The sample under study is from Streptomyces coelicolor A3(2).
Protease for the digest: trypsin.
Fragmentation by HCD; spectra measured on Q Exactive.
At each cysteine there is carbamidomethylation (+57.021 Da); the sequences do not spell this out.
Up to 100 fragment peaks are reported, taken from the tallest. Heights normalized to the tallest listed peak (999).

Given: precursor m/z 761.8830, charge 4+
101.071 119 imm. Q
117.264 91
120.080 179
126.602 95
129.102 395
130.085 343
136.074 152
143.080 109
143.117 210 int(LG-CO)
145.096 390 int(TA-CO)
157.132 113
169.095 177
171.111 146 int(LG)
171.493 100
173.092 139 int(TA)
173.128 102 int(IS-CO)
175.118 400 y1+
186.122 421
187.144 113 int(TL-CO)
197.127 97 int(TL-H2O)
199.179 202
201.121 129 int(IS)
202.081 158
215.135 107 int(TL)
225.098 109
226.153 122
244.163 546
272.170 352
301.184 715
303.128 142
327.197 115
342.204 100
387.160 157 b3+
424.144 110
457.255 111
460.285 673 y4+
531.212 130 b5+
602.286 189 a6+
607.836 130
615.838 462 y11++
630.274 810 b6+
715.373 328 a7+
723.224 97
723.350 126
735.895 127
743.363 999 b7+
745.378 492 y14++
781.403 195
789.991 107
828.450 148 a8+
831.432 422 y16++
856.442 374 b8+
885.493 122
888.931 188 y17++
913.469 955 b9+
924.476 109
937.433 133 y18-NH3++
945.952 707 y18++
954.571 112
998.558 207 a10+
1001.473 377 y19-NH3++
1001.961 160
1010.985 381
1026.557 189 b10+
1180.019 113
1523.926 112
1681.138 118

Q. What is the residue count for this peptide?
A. 29 residues long.

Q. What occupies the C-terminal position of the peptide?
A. Arginine (R).

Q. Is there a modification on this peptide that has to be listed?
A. Nope.

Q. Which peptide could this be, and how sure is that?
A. RDDGSVLLGLQNDTASGDISRDLADTLAR [high, 99%]